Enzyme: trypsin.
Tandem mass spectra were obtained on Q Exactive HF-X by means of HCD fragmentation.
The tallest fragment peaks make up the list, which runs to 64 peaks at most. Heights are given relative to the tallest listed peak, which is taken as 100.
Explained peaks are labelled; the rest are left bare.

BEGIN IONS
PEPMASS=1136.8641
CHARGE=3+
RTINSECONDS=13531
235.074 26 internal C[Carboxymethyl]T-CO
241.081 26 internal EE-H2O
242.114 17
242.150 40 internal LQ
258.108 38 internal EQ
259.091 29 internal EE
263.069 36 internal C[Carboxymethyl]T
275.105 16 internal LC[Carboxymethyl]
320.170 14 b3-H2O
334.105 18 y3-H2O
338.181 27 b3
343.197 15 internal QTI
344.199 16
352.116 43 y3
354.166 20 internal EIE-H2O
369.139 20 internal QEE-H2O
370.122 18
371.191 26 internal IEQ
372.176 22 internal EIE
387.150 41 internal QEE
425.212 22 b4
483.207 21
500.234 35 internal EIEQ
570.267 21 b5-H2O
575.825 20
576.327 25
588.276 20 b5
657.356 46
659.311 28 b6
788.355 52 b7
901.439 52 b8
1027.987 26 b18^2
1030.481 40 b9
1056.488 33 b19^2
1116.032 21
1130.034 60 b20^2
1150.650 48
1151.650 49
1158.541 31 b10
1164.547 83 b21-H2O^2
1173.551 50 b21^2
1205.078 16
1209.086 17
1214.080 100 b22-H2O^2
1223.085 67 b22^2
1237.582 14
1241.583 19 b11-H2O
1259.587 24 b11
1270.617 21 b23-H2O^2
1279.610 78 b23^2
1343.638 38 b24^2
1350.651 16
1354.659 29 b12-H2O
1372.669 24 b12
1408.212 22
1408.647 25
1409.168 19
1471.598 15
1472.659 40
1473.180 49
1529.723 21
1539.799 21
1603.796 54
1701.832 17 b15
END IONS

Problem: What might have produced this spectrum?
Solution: ISHSYAEIEQTITLDHSEGFSVLQEELC[Carboxymethyl]TA, firm, 99%

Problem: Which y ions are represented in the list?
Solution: y3.

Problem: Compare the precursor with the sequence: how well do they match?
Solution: Computed m/z 1136.8644, giving -0.3 ppm error.

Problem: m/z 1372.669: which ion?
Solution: At m/z 1372.669: b12, corresponding to the first 12 residues (ISHSYAEIEQTI), charge 1+.

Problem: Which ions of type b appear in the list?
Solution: b3, b4, b5, b6, b7, b8, b9, b10, b11, b12, b15, b18, b19, b20, b21, b22, b23 and b24.